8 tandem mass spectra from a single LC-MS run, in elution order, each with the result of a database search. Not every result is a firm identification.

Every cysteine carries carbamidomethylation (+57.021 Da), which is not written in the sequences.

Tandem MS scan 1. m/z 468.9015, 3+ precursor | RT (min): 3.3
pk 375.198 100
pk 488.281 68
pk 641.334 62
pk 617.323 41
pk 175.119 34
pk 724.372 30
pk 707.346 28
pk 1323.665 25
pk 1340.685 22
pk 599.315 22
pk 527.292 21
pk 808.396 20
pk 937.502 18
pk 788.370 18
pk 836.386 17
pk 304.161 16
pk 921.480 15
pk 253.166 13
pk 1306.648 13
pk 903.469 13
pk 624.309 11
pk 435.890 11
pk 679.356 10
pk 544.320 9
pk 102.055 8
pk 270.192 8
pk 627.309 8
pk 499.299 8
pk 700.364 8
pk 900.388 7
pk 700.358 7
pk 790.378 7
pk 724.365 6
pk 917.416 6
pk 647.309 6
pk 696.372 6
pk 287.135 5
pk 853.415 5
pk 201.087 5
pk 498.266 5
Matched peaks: 175.119 [y1], 304.161 [y2], 375.198 [y3], 488.281 [y4], 617.323 [y5], 270.192 [b2], 527.292 [b4], 641.334 [b5], 788.370 [b6], 917.416 [b7], 287.135 [y2-17], 599.315 [y5-18], 700.358 [y6-64], 253.166 [b2-17], 624.309 [b5-17], 724.372 [b6-64], 853.415 [b7-64], 900.388 [b7-17], 499.299 [a4], 201.087 [internal-AE], 102.055 [Imm-E]
Plausible peptides:
1. LRQENM(ox)ELAER	99%
Modifications: oxidation on M6
Mass error: -0.0 ppm
Share of listed intensity explained: 67%
Order not fixed by the main ion series: L1-R2, Q3-E4

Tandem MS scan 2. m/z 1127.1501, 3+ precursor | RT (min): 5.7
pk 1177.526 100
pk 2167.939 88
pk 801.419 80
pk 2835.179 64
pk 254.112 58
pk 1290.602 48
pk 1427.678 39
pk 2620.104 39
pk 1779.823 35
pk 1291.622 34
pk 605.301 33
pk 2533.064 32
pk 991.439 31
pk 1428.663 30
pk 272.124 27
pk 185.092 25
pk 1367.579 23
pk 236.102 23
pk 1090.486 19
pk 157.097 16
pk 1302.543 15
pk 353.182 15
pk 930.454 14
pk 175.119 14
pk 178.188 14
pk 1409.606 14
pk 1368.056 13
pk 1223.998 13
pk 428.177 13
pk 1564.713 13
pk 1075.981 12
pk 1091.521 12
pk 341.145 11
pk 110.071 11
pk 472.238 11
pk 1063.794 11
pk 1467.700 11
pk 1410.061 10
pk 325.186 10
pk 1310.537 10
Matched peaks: 175.119 [y1], 605.301 [y5], 801.419 [y7], 930.454 [y8], 1090.486 [y9], 1177.526 [y10], 1290.602 [y11], 1427.678 [y12], 1564.713 [y13], 1779.823 [y15], 991.439 [y17^2], 2167.939 [y19], 2533.064 [y22], 2620.104 [y23], 1310.537 [y23^2], 1367.579 [y24^2], 2835.179 [y25], 272.124 [b3], 1075.981 [y19-17^2], 1409.606 [y25-17^2], 254.112 [b3-18], 341.145 [b4-18], 428.177 [b5-18], 157.097 [internal-SP-28], 185.092 [internal-SP], 472.238 [internal-PSSVT], 110.071 [Imm-H]
Plausible peptides:
1. SSPSSVTNSSYDGESDSQHHLSCEPVSQTNR	95%
Modifications: only the fixed ones
Mass error: -0.2 ppm
Share of listed intensity explained: 81%
Order not fixed by the main ion series: S1-P3, S4-V6, S10-D12, G13-E14, S15-D16, S17-Q18, P25-V26, S27-N30

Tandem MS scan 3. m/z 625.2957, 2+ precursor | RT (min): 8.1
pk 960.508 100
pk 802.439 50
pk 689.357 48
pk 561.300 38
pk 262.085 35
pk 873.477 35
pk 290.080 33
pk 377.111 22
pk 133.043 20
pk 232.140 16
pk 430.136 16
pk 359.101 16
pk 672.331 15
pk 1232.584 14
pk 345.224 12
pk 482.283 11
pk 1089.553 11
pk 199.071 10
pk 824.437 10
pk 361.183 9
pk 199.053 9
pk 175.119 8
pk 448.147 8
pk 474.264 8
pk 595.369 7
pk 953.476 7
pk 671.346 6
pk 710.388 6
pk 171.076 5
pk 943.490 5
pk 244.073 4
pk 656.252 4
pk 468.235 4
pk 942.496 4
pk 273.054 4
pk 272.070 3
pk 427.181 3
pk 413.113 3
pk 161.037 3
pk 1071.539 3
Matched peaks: 175.119 [y1], 232.140 [y2], 361.183 [y3], 474.264 [y4], 561.300 [y5], 689.357 [y6], 802.439 [y7], 873.477 [y8], 960.508 [y9], 1089.553 [y10], 290.080 [b2], 377.111 [b3], 448.147 [b4], 671.346 [y6-18], 672.331 [y6-17], 942.496 [y9-18], 943.490 [y9-17], 1071.539 [y10-18], 272.070 [b2-18], 359.101 [b3-18], 430.136 [b4-18], 133.043 [a1], 262.085 [a2]
Plausible peptides:
1. CESALQSLEGR	99%
Modifications: only the fixed ones
Mass error: -0.0 ppm
Share of listed intensity explained: 81%
Order not fixed by the main ion series: none

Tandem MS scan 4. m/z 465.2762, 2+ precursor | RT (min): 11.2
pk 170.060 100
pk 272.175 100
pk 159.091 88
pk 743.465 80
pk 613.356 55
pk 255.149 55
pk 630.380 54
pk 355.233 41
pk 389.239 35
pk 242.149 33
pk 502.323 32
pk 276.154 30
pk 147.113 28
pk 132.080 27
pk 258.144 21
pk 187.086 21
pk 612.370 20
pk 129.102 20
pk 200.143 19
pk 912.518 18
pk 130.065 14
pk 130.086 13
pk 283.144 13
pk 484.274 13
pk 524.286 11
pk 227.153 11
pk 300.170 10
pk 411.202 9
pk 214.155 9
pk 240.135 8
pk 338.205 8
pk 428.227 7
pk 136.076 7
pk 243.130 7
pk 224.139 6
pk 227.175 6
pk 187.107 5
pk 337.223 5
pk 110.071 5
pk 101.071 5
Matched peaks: 147.113 [y1], 276.154 [y2], 389.239 [y3], 502.323 [y4], 630.380 [y5], 743.465 [y6], 300.170 [b2], 428.227 [b3], 129.102 [y1-18], 130.086 [y1-17], 258.144 [y2-18], 612.370 [y5-18], 613.356 [y5-17], 411.202 [b3-17], 524.286 [b4-17], 272.175 [a2], 214.155 [internal-IQ-28], 227.175 [internal-LL], 242.149 [internal-IQ], 355.233 [internal-IQL], 484.274 [internal-QLLE], 101.071 [Imm-Q], 159.091 [Imm-W]
Plausible peptides:
1. WIQLLEK	99%
Modifications: none
Mass error: -0.4 ppm
Share of listed intensity explained: 69%
Order not fixed by the main ion series: none

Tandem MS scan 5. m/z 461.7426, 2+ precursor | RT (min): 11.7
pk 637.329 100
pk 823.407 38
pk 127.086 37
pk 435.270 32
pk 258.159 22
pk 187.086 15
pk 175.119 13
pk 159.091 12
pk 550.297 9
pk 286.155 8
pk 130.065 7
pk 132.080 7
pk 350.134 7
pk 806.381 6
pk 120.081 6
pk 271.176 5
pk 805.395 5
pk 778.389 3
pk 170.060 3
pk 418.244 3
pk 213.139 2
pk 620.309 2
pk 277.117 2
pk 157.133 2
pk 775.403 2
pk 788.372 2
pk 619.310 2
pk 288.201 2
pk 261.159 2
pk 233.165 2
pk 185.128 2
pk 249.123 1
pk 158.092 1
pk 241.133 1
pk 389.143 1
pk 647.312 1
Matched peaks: 175.119 [y1], 288.201 [y2], 435.270 [y3], 550.297 [y4], 637.329 [y5], 823.407 [y6], 286.155 [b2], 158.092 [y1-17], 271.176 [y2-17], 418.244 [y3-17], 805.395 [y6-18], 806.381 [y6-17], 258.159 [a2], 233.165 [internal-FL-28], 261.159 [internal-FL], 350.134 [internal-SDF], 389.143 [internal-WSD], 120.081 [Imm-F], 159.091 [Imm-W]
Plausible peptides:
1. VWSDFLR	99%
Modifications: none
Mass error: -0.2 ppm
Share of listed intensity explained: 75%
Order not fixed by the main ion series: none

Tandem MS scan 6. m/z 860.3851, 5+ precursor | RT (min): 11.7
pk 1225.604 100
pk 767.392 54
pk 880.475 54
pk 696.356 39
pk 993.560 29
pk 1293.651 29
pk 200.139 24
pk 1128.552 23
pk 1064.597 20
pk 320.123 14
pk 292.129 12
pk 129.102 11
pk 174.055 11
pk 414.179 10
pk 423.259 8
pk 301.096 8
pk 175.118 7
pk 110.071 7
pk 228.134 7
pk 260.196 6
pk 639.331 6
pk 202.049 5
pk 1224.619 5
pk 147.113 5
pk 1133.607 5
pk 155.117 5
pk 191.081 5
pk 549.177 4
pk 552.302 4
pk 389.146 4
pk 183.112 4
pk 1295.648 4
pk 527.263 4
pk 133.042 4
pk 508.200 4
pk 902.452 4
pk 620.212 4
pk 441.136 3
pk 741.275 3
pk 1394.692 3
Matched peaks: 175.118 [y1], 902.452 [y7], 1128.552 [y9], 1225.604 [y10], 228.134 [b2], 200.139 [a2], 110.071 [Imm-H], 133.042 [Imm-C(cam)]
Plausible peptides:
1. NLNDNEMLFHSCQMVEESHEEEELKPPEQEIEIDR	60%
2. another sequence or form	40%

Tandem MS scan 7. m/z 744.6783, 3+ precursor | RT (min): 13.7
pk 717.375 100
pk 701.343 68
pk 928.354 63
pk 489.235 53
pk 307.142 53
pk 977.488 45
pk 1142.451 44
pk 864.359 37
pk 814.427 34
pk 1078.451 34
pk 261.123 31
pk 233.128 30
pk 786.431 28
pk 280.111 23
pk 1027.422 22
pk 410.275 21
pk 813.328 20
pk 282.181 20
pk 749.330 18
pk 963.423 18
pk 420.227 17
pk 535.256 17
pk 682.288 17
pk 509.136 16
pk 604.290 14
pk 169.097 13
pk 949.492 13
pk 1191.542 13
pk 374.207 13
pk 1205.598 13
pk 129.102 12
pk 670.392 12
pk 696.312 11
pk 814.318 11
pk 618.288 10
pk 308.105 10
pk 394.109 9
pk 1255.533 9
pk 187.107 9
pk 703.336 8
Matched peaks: 307.142 [y2], 420.227 [y3], 535.256 [y4], 682.288 [y5], 813.328 [y6], 928.354 [y7], 1027.422 [y8], 1142.451 [y9], 1255.533 [y10], 308.105 [b2], 604.290 [b5], 717.375 [b6], 814.427 [b7], 977.488 [b8], 1205.598 [b10], 129.102 [y1-18], 618.288 [y5-64], 749.330 [y6-64], 864.359 [y7-64], 963.423 [y8-64], 1078.451 [y9-64], 1191.542 [y10-64], 701.343 [b12-18^2], 280.111 [a2], 786.431 [a7], 949.492 [a8], 169.097 [internal-PA], 233.128 [internal-PY-28], 261.123 [internal-PY], 282.181 [internal-PAL], 374.207 [internal-LPY], 394.109 [internal-DMM(ox)], 410.275 [internal-KPAL], 489.235 [internal-PYLD], 509.136 [internal-DMM(ox)D]
Plausible peptides:
1. CFKPALPYLDVDMM(ox)DICK	95%
Modifications: oxidation on M14
Mass error: -0.2 ppm
Share of listed intensity explained: 95%
Order not fixed by the main ion series: C1-F2, K3-A5, C17-K18

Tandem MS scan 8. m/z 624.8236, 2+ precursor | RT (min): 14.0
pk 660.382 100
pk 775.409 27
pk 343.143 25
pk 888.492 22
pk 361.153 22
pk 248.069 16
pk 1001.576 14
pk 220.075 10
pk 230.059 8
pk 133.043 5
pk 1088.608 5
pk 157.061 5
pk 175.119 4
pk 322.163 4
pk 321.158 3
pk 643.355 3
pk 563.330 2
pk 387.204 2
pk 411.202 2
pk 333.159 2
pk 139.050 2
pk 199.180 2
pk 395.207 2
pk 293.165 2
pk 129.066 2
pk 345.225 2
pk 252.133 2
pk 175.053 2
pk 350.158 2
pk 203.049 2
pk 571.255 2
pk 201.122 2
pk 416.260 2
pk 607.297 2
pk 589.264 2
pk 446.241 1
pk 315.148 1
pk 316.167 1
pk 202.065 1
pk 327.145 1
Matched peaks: 175.119 [y1], 345.225 [y3], 416.260 [y4], 563.330 [y5], 660.382 [y6], 775.409 [y7], 888.492 [y8], 1001.576 [y9], 1088.608 [y10], 248.069 [b2], 361.153 [b3], 589.264 [b5], 643.355 [y6-17], 230.059 [b2-18], 343.143 [b3-18], 571.255 [b5-18], 133.043 [a1], 220.075 [a2], 333.159 [a3], 201.122 [internal-SL], 316.167 [internal-PFA], 387.204 [internal-PFAA]
Plausible peptides:
1. CSLLDPFAAVR	99%
Modifications: only the fixed ones
Mass error: -0.5 ppm
Share of listed intensity explained: 88%
Order not fixed by the main ion series: A9-V10

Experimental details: Cell line proteomes, likely fractionated for deep coverage and in part stable isotope labelled; LC-MS/MS on Orbitrap Fusion Lumos; reprocessed with MaxQuant. Peptides were generated by digestion with trypsin. The peptides were measured on Orbitrap Fusion Lumos.